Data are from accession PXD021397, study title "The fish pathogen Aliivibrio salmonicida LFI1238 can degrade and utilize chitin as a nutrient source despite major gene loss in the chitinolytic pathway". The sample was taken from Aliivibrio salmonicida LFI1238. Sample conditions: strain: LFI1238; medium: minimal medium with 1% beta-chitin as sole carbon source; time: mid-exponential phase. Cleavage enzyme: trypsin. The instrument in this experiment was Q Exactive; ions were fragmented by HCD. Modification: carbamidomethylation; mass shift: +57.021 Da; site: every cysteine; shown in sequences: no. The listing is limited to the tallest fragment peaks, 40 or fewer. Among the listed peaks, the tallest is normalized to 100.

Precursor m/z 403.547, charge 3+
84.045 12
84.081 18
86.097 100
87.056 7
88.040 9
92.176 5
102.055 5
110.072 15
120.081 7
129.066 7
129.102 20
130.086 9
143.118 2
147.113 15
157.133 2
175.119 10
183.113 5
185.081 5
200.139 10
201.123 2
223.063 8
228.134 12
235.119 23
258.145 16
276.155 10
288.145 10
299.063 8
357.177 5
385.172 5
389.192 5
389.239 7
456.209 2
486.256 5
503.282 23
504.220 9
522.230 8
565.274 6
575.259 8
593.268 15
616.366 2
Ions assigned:
y1 +K: 147.113
y2 +E: 276.155
y3 +L: 389.239
y4 +N: 503.282
y5 +I: 616.366
b2 +HP: 235.119
b5 +ATD: 522.230
b6 +A: 593.268
y1-H2O: 129.102
y1-NH3: 130.086
y2-H2O: 258.145
y4-NH3: 486.256
b3-H2O: 288.145
b4-H2O: 389.192
b5-H2O: 504.220
b6-H2O: 575.259
a6: 565.274
internal IN-CO: 200.139
internal IN: 228.134
internal NLE: 357.177
internal PATD: 385.172
internal PATDA: 456.209
immonium E-H2O: 84.045
immonium K-NH3: 84.081
immonium L/I: 86.097
immonium N: 87.056
immonium D: 88.040
immonium E: 102.055
immonium H: 110.072
Putative peptide: HPATDAINLEK
How sure: 99%
Monoisotopic mass: 1207.6197 Da
Matched intensity: 86%
Bond coverage: 7 of 10
Protein match: Glutathione reductase (gor, B6EP79)
Location: 264-274
Taxon: Aliivibrio salmonicida
Measured neutral mass: 1207.619 Da
Residues the ladder does not order: H1-P2, A3-D5